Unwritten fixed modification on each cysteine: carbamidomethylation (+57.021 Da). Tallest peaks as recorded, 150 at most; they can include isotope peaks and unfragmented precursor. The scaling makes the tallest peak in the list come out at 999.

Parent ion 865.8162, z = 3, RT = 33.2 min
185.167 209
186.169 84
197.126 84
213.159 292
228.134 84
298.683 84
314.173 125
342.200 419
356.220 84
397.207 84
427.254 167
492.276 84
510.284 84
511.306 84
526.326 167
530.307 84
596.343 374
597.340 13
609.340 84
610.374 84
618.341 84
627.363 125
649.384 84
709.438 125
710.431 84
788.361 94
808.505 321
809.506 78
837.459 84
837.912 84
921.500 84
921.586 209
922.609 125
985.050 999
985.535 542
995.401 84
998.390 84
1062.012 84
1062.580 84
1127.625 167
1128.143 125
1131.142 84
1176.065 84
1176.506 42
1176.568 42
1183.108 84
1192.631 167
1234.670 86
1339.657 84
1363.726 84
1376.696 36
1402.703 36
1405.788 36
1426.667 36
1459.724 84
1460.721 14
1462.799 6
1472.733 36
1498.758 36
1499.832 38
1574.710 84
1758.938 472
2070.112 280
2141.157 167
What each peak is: 185.17 a_2, 213.16 b_2, 228.13 internal VQ, 314.17 internal ELA, 342.20 b_3, 397.21 internal PAEV, 526.33 b_5, 609.34 y_11-NH3^2, 627.36 b_6, 985.05 y_18^2, 1062.58 y_20-NH3^2, 1127.63 y_21^2, 1234.67 y_11, 1758.94 y_16, 2070.11 y_19, 2141.16 y_20
Proposed sequence: LVELATPIPAEVQAAQSEVKLFNK (fairly high)
Matched intensity: 45% | Bond coverage: 7 of 23 | Measured neutral mass: 2594.427 Da

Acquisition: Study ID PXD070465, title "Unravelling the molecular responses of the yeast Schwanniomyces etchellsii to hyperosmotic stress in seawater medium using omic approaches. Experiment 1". Conditions of this sample: organism: Schwanniomyces etchellsii; strain: CECT 11406; material: yeast cells. Protease used: trypsin. The experiment used TripleTOF 6600+ as its mass spectrometer.